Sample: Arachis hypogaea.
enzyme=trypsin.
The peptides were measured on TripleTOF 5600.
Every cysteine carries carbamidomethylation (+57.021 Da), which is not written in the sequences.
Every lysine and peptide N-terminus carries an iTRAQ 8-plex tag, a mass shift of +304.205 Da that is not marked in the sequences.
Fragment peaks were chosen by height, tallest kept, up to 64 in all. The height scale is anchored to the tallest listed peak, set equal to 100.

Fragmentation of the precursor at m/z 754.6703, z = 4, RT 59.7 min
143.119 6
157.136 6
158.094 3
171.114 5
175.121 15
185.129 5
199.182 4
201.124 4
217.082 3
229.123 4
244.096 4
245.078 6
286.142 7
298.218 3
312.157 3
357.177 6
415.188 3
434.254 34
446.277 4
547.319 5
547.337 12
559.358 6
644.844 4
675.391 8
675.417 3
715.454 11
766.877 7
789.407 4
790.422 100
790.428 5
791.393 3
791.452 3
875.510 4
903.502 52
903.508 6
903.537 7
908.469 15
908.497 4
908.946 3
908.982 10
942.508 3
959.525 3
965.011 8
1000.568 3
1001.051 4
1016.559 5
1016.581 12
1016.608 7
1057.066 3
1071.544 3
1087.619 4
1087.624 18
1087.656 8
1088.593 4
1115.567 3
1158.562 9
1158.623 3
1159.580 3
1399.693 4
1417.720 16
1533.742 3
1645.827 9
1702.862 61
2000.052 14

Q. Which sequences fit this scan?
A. ELQDIIAILGLDELSEEDRLTVAR (prob. 99%)

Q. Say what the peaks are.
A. y15+ = 1702.862, b1+ = 434.254, b7+ = 1087.624, y12+ = 1417.720, y1+ = 175.121, y16++ = 908.469, y18+ = 2000.052, b6+ = 1016.581, b2+ = 547.337, y6+ = 715.454, y10-NH3+ = 1158.562, y14+ = 1645.827, b3+ = 675.391, y17++ = 965.011, y13++ = 766.877, y5+ = 559.358, b5+ = 903.508, int. DE = 245.078, int. LQD = 357.177, b4+ = 790.428, int. IA = 185.129, int. LS = 201.124, y4+ = 446.277, y11++ = 644.844, a5+ = 875.510, y12-H2O+ = 1399.693, y19++ = 1057.066, y8-NH3+ = 942.508, int. SE = 217.082, y8+ = 959.525, y1-NH3+ = 158.094, y9-NH3+ = 1071.544

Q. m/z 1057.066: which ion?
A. That's y19++ at m/z 1057.066, in other words the last 19 residues (IAILGLDELSEEDRLTVAR), charge 2+.

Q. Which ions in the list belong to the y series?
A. y1, y4, y5, y6, y8, y11, y12, y13, y14, y15, y16, y17, y18 and y19.

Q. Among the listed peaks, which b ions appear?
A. b1, b2, b3, b4, b5, b6 and b7.